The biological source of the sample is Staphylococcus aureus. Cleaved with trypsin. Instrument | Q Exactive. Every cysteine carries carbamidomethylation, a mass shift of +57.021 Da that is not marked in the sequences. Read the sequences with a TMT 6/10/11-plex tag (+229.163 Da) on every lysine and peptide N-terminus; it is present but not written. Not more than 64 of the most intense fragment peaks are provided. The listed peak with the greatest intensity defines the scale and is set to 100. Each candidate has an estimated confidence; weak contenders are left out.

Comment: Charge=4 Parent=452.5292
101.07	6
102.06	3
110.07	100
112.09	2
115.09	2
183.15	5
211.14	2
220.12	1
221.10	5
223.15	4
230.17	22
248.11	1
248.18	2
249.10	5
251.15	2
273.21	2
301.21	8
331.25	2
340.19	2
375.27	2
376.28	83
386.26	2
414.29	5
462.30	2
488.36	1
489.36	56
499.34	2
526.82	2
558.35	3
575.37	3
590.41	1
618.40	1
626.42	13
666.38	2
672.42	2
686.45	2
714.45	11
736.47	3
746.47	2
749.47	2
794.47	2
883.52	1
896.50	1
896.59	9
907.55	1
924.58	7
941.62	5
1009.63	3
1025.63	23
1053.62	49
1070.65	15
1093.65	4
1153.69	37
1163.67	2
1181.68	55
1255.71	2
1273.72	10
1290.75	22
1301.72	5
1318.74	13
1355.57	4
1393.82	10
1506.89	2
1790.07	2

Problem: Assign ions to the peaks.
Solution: y1 at 376.28 | y2 at 489.36 | y3 at 626.42 | y5 at 883.52 | y7 at 1093.65 | y11 at 1506.89 | b1 at 301.21 | b2 at 414.29 | b4 at 558.35 | b5 at 714.45 | b7 at 924.58 | b8 at 1053.62 | b9 at 1181.68 | b10 at 1318.74 | y4-18 at 736.47 | b6-17 at 794.47 | b7-17 at 907.55 | b9-18 at 1163.67 | b10-17 at 1301.72 | a1 at 273.21 | a5 at 686.45 | a7 at 896.59 | a8 at 1025.63 | a9 at 1153.69 | a10 at 1290.75 | internal-PI-28 at 183.15 | internal-PI at 211.14 | internal-HI-28 at 223.15 | internal-HI at 251.15 | internal-PIE at 340.19 | immonium Q at 101.07 | immonium E at 102.06 | immonium H at 110.07 | immonium R-17 at 112.09 | whole tag at 230.17

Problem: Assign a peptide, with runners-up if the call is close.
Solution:
  AIGSRPIEQHIK, 99%

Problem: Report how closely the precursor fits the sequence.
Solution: The error is -0.3 ppm relative to the theoretical m/z of 452.5293.

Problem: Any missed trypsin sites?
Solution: The peptide contains none.